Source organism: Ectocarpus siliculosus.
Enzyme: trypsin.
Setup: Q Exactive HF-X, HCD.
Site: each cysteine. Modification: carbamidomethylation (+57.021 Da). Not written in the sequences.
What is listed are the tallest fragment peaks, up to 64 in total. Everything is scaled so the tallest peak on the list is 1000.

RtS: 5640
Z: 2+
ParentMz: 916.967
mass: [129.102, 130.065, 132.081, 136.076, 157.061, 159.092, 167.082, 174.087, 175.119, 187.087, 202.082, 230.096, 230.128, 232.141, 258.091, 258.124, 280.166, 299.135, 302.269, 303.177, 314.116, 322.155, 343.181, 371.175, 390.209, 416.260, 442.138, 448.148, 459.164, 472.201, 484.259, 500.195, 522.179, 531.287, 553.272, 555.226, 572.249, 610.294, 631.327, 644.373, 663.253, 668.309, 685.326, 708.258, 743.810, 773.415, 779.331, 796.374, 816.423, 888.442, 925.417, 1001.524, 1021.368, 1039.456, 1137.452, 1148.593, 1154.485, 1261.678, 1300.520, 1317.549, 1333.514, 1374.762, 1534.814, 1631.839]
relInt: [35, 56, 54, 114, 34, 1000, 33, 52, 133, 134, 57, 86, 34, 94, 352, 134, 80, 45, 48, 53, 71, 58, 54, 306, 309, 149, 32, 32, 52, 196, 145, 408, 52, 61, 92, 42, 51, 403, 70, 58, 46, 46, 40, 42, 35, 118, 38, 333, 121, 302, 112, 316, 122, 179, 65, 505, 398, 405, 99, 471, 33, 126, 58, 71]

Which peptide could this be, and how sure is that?
NSPCILFIDEIDAIGR 0.99

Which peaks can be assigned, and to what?
175.119 (y(1)) | 232.141 (y(2)) | 416.260 (y(4)) | 531.287 (y(5)) | 644.373 (y(6)) | 773.415 (y(7)) | 888.442 (y(8)) | 1001.524 (y(9)) | 1148.593 (y(10)) | 1261.678 (y(11)) | 1374.762 (y(12)) | 1631.839 (y(14)) | 816.423 (y(14)^2) | 202.082 (b(2)) | 299.135 (b(3)) | 459.164 (b(4)) | 572.249 (b(5)) | 442.138 (b(4)-NH3) | 555.226 (b(5)-NH3) | 668.309 (b(6)-NH3) | 174.087 (a(2)) | 371.175 (int. PCI) | 484.259 (int. PCIL) | 631.327 (int. PCILF)